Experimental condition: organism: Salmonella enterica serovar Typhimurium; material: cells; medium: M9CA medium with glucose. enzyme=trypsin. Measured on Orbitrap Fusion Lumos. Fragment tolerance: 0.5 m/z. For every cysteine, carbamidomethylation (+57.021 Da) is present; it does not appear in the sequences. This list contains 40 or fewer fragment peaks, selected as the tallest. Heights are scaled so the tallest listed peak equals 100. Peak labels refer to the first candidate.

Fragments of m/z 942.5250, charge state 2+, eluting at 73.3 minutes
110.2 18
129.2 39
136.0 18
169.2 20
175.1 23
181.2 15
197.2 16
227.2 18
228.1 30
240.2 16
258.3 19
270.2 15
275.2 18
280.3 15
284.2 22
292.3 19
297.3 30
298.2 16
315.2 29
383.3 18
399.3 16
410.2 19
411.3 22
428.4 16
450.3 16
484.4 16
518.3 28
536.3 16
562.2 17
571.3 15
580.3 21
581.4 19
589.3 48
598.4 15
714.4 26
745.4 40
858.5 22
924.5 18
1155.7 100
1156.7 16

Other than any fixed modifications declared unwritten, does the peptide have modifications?
No reportable modification.

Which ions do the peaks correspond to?
275.2	y2+
518.3	y5+
589.3	y6+
745.4	y8+
858.5	y9+
1155.7	y12+
228.1	b2+
315.2	b3+
428.4	b4+
129.2	y1-H2O+
571.3	y6-H2O+
297.3	b3-H2O+
410.2	b4-H2O+
411.3	b4-NH3+
598.4	b6-H2O+
1156.7	y12+ isotope

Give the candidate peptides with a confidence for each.
#1 LNSLSTIPTVIGVAGGEQK, firm

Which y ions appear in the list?
y2, y5, y6, y8, y9 and y12.